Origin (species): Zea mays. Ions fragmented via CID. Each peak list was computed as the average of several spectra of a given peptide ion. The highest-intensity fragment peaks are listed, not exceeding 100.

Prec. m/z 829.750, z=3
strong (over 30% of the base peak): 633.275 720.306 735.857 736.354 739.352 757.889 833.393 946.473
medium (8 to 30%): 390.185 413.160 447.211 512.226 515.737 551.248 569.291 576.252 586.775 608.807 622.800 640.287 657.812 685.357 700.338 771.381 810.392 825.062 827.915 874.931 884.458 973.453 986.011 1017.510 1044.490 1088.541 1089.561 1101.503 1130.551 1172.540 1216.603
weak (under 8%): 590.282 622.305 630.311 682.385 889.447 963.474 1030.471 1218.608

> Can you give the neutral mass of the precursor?
2486.228 Da. Working: subtract the proton mass 1.00728 from the m/z, then multiply by 3.

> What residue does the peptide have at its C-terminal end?
Lysine, written K.

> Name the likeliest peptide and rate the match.
INPDEAVAYGAAVQAAILSGEGNEK, high

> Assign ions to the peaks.
390.185 is y3 | 413.160 is internal PDEA | 447.211 is y4 | 512.226 is internal PDEAV | 551.248 is b5-H2O | 576.252 is y5 | 608.807 is y12^2 | 633.275 is y6 | 640.287 is b6 | 685.357 is y14-NH3^2 | 720.306 is y7 | 739.352 is b7 | 757.889 is y16^2 | 810.392 is b8 | 833.393 is y8 | 874.931 is y18^2 | 946.473 is y9 | 973.453 is b9 | 1017.510 is y10 | 1030.471 is b10 | 1088.541 is y11 | 1089.561 is y11 isotope | 1101.503 is b11 | 1130.551 is y23^2 | 1172.540 is b12 | 1216.603 is y12

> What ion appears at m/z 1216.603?
Ion: y12. m/z: 1216.603. Corresponds to the last 12 residues (QAAILSGEGNEK), charge 1+.